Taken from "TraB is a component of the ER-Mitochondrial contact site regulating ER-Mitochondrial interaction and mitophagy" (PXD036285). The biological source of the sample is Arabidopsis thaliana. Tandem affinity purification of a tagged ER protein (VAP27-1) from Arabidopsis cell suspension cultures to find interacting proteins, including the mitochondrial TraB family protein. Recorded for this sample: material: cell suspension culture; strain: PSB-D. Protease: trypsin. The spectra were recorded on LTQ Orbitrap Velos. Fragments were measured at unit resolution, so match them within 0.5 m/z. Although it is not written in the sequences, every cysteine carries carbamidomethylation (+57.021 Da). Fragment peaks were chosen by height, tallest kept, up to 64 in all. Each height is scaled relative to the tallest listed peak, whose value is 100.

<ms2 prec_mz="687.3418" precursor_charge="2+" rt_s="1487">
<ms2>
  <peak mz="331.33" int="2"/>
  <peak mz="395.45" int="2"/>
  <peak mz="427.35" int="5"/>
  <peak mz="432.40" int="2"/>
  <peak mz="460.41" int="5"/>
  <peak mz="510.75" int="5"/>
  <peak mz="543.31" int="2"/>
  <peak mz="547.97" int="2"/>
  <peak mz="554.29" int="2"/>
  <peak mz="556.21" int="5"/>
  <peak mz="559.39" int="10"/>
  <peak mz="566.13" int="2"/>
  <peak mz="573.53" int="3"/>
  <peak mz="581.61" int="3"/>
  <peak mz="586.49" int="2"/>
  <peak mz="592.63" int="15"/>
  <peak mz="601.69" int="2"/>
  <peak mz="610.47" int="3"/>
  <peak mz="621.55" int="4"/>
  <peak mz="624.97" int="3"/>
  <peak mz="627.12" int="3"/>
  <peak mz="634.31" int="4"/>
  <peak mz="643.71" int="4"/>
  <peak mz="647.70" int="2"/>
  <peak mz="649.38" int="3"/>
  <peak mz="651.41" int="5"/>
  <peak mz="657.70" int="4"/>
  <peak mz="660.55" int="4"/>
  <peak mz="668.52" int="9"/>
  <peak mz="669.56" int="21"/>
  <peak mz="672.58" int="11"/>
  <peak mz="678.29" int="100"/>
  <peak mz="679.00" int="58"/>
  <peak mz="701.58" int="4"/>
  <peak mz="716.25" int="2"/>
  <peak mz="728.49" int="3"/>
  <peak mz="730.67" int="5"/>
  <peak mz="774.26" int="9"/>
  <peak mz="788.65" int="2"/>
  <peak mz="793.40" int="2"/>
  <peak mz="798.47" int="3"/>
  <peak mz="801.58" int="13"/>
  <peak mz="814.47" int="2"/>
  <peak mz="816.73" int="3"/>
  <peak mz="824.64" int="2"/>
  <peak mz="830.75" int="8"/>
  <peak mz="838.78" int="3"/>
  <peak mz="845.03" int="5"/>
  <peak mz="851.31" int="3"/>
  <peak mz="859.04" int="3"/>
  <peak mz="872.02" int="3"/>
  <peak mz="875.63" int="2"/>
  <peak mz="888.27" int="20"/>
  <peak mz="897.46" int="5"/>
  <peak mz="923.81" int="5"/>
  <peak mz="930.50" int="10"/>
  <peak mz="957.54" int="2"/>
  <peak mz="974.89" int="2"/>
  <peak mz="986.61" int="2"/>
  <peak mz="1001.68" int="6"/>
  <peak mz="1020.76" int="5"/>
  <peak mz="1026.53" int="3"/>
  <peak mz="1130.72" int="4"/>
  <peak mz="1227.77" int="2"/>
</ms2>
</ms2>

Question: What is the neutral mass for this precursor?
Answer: By the relation M = (m/z − 1.00728) × 2, M is 1372.669 Da.

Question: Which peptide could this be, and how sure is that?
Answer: QDEAEEIVELAK
Certainty: near certain, 99%

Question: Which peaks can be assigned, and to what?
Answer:
y3: 331.33
b4-NH3: 427.35
y4: 460.41
b5-NH3: 556.21
y5: 559.39
y6: 672.58
precursor-H2O++: 678.29
b7-NH3: 798.47
y7: 801.58
b8-NH3: 897.46
y8: 930.50
y9: 1001.68
b9-NH3: 1026.53
y10: 1130.72